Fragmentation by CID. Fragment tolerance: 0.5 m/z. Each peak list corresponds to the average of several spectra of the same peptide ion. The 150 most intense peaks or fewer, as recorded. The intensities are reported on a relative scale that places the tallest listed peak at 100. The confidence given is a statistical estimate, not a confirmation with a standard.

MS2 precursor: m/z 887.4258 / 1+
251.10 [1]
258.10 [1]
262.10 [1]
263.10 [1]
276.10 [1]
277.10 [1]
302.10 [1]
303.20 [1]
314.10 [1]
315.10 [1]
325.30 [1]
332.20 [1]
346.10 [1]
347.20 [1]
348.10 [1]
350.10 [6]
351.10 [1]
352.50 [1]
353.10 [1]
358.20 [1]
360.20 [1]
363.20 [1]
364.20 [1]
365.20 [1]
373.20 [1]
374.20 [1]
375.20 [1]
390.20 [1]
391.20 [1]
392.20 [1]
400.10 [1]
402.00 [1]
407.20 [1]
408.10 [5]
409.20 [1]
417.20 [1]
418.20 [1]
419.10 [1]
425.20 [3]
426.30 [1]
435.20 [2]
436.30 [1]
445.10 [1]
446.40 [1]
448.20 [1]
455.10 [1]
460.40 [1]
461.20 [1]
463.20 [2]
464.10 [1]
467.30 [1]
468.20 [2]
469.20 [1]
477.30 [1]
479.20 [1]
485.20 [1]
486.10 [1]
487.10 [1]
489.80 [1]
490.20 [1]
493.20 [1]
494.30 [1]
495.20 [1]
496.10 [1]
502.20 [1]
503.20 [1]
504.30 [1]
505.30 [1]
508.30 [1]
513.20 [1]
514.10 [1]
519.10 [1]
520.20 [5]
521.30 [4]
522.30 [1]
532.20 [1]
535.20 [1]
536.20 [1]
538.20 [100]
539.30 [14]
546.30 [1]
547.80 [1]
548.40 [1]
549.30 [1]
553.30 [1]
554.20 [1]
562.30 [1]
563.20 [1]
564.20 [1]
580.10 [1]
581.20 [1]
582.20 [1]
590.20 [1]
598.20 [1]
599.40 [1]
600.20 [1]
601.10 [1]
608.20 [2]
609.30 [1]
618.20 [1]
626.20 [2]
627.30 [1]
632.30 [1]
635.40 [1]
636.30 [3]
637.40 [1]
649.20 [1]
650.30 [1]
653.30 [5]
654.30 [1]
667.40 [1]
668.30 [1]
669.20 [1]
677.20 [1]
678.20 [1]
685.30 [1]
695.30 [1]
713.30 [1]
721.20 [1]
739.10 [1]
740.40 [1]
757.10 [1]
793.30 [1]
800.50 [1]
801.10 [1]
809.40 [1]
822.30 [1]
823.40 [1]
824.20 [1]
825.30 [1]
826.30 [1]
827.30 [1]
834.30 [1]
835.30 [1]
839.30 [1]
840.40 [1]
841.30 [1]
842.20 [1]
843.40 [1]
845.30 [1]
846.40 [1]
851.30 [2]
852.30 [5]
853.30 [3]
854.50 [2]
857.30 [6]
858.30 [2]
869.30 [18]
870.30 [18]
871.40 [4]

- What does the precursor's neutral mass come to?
  M = (m/z − 1.00728) × 1 = 886.419 Da.

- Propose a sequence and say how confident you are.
  SFDIYSR [confident]

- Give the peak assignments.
  538.20 -> y4, 653.30 -> y5, 463.20 -> b4, 608.20 -> b5-18, 869.30 -> parent-18, 464.10 -> b4 isotope, 539.30 -> y4 isotope, 609.30 -> b5-18 isotope, 654.30 -> y5 isotope

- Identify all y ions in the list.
  y4 and y5.